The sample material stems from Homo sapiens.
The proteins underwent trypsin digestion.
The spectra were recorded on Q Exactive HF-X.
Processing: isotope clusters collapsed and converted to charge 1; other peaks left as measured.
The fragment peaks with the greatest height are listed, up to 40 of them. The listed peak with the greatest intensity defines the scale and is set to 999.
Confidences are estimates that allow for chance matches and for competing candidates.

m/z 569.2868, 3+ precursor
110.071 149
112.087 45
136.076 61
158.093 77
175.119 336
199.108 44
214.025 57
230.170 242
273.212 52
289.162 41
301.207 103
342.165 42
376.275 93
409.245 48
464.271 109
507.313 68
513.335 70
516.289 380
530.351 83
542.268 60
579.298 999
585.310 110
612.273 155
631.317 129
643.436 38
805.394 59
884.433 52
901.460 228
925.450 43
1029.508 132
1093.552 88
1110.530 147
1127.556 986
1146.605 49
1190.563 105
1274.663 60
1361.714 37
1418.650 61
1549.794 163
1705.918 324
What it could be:
- (tmt)-AYDPENRN(deam)GNGLR (98%)
Theoretical neutral mass: 1704.8383 Da; Precursor mass error: +0.2 ppm; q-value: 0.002; Source protein: Desmocollin-3 (DSC3, Q14574); Residues: 495-507; Organism: Homo sapiens; Precursor neutral mass: 1704.839 Da
Matched peaks:
175.119	y1
516.289	y5
631.317	y6
901.460	y8
1127.556	y10
301.207	b1
464.271	b2
579.298	b3
805.394	b5
1190.563	b8
1418.650	b11
158.093	y1-17
884.433	y8-17
1110.530	y10-17
273.212	a1
612.273	int. PENRN(deam)
112.087	Imm-R-17
136.076	Imm-Y
230.170	intact tag